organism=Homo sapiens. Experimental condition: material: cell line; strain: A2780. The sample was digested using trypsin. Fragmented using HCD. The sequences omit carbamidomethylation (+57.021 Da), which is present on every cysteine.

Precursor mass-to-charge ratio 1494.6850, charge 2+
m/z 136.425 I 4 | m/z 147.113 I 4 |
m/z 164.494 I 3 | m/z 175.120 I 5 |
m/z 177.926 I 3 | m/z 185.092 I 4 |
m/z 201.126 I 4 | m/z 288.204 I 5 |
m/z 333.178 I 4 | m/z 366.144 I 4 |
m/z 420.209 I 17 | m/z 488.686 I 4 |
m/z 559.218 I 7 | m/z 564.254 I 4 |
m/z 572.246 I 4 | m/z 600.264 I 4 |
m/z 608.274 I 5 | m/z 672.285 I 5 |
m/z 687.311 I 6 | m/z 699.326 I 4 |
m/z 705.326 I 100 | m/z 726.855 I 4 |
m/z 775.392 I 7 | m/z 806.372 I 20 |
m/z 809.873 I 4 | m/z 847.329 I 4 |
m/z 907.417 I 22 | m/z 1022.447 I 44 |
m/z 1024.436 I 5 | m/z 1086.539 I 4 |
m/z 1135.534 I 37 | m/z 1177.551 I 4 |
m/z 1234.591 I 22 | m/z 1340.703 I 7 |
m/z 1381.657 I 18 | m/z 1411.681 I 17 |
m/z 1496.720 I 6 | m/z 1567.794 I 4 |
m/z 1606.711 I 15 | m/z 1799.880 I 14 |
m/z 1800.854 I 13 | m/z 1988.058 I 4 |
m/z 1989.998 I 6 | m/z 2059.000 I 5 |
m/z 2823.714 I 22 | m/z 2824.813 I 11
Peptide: ESLSGDTGSLSCDNALFVIDTTPGMSADK (90%)
Modifications: only the fixed ones; Elemental formula: C123H198N32O50S2; Intensity explained: 60%; From protein: Deoxynucleotidyltransferase terminal-interacting protein 2 (DNTTIP2, Q5QJE6); Position in protein: 473-501; Species: Homo sapiens; Observed mass: 2987.355 Da
Interpreted peaks: [(147.11, "y1"), (333.18, "y3"), (420.21, "y4"), (608.27, "y6"), (705.33, "y7"), (806.37, "y8"), (907.42, "y9"), (1022.45, "y10"), (1135.53, "y11"), (1234.59, "y12"), (1381.66, "y13"), (687.31, "y7-18"), (672.29, "b7-18"), (559.22, "PGMSAD internal")]